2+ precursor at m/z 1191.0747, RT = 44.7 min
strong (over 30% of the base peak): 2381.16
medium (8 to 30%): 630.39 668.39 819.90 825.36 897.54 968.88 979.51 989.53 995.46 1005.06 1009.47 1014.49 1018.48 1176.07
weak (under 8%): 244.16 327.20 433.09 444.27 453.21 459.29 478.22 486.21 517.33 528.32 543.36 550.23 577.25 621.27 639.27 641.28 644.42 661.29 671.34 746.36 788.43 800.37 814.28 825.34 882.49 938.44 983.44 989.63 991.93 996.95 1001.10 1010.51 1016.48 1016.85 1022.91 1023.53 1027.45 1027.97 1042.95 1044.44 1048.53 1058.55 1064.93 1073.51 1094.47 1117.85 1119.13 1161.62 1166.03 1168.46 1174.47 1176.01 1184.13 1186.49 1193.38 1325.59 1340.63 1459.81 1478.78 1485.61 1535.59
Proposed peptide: FAYDAAWLADEAC(cam)PAVSVSLPK
Estimated confidence: high
Other possibilities: none in contention
Chemical formula: C109H161N25O33S
Theoretical neutral mass: 2380.1409 Da
Error: -2.6 ppm
Explained intensity: 20%
Bonds covered: 8 of 21
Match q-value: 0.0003
Protein match: Toxin protein module HipA (CCNA_00482, A0A0H3C5Z1)
Protein's organism: Caulobacter vibrioides
Observed mass: 2380.135 Da
Assignments:
y4 444.27
y5 543.36
b5-H2O 550.23
b6-H2O 621.27
y6 630.39
b6 639.27
b7 825.36
y9 897.54
b8 938.44
b9 1009.47
y20-NH3++ 1073.51

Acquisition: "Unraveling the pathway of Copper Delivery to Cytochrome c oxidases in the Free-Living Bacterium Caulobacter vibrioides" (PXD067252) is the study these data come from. Sample species: Caulobacter vibrioides NA1000. Sample conditions: strain: NA1000; material: whole cells. The proteins underwent trypsin digestion. Which instrument? timsTOF Pro.